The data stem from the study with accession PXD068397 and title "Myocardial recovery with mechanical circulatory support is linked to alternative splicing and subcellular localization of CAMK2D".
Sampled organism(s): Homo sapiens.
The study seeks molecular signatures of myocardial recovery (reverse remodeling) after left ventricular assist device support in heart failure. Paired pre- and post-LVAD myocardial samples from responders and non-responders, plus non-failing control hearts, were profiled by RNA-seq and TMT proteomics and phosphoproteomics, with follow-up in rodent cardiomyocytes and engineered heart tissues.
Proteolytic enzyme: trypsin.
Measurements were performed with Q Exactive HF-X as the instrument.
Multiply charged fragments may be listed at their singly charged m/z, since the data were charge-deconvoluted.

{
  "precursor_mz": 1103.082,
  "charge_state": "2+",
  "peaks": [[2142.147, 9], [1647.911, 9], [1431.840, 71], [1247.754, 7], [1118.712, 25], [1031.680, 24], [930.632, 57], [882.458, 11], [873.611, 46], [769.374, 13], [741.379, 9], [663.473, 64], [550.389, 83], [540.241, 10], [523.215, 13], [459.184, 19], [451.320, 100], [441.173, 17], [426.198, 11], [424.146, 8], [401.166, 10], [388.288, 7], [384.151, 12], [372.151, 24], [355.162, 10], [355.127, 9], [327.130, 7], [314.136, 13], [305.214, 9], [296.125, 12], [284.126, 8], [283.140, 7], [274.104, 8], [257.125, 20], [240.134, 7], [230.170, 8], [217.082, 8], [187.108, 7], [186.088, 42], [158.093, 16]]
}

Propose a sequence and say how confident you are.
NAADSVSEPSESTGPIIVK(+304.21), probability 99%

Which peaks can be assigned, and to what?
158.093,a_2
186.088,b_2
187.108,int SV
217.082,int SE
257.125,b_3
274.104,int ADS
296.125,int SEP-H2O
305.214,intact tag
314.136,int SEP
355.127,b_4-NH3
372.151,b_4
401.166,int SEPS
441.173,b_5-H2O
451.320,y_1
459.184,b_5
540.241,b_6-H2O
550.389,y_2
663.473,y_3
873.611,y_5
930.632,y_6
1031.680,y_7
1118.712,y_8
1247.754,y_9
1431.840,y_11
1647.911,y_13